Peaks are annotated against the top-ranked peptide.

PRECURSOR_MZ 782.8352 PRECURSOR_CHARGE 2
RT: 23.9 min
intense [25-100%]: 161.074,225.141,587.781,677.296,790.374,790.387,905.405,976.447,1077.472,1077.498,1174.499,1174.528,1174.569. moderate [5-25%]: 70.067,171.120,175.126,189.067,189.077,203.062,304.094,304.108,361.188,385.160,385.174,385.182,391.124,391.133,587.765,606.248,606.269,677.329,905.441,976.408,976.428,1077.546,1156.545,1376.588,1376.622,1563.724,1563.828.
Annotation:
  70.067 P immonium
  161.074 a2
  189.067 b2
  304.094 b3
  361.188 y3
  385.174 internal PTAD
  391.124 b4
  587.781 y11^2
  606.269 y5
  677.296 y6
  790.387 y7
  905.405 y8
  976.447 y9
  1077.498 y10
  1156.545 y11-H2O
  1174.569 y11
  1376.622 y13
Best candidate: GMDSPTADIANMGER, secure
Modifications: none | Elemental formula: C61H101N19O25S2 | Calculated monoisotopic mass: 1563.6657 Da | Error: -6.3 ppm | Taxon: Streptomyces globisporus | Precursor neutral mass: 1563.656 Da | Residues the ladder does not order: G1-M2, N11-M12, G13-R15

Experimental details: The sample analysed here came from Streptomyces globisporus. The sample: material: mycelium; setting: rhizosphere isolate of wild medicinal plants; medium: ISP-4 broth; time: 3 days growth; extract: intracellular proteins, tryptic digest. Protein digestion was performed with trypsin. The spectra were recorded on TripleTOF 5600.